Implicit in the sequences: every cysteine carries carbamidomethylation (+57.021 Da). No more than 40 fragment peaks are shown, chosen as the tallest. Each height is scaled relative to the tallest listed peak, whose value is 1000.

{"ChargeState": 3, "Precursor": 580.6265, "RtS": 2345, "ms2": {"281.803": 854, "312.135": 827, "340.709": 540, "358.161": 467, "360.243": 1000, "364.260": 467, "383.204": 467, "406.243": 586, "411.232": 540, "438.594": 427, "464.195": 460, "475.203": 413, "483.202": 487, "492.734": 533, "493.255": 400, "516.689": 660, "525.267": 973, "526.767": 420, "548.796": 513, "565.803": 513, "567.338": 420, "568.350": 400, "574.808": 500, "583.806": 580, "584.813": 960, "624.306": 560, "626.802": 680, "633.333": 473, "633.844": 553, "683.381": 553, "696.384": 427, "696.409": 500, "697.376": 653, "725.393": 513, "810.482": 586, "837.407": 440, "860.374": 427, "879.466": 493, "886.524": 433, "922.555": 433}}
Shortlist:
#1 GGGGM[Oxidation]VVVEELEHALAR: tentative
Matched peaks:
567.338 y5
696.384 y6 +E
583.806 y10++
475.203 b6
525.267 y9-H2O++
574.808 y10-H2O++

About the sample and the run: Species in the dataset: Saccharomyces cerevisiae and Escherichia coli str. K-12 substr. W3110. The sample: extract: newly synthesised protein eluate (amino acid-blocked streptavidin beads). The enzyme used for digestion was trypsin. Measurements were performed with Bruker Daltonics timsTOF series as the instrument.